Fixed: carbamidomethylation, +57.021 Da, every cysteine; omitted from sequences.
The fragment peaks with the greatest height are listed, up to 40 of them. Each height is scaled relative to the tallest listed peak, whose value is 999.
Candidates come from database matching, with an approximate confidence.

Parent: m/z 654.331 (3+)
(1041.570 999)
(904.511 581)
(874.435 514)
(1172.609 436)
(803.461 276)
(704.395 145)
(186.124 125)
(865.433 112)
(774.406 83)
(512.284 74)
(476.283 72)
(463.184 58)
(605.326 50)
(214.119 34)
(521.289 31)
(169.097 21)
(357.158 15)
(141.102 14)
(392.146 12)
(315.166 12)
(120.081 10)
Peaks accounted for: 120.081 immonium F | 186.124 a2 | 214.119 b2 | 392.146 internal EFD | 463.184 internal AEFD | 476.283 y4 | 512.284 y9-18^2 | 521.289 y9^2 | 605.326 y5 | 704.395 y6 | 774.406 y13^2 | 803.461 y7 | 865.433 y15-18^2 | 874.435 y15^2 | 904.511 y8 | 1041.570 y9 | 1172.609 y10
Peptide: NVAEFDLMHTVVESLTR (confidence 99%)
Chemical formula: C85H137N23O28S
Calculated monoisotopic mass: 1959.9724 Da
Bonds covered: 9 of 16
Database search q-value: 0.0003
Source protein: Collagen alpha-1(XIV) chain (COL14A1, Q05707)
Precursor neutral mass: 1959.971 Da
Stretches of unproven order: N1-V2, A3-E4, F5-L7, S14-R17

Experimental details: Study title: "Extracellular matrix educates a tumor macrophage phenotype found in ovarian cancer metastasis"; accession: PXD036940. Taxon: Homo sapiens. Sample conditions: clinical group: ovarian cancer metastasis; extract: ECM enrichment, urea solubilization, trypsin digest. Digestion was done with trypsin. Measurements were performed with Q Exactive as the instrument.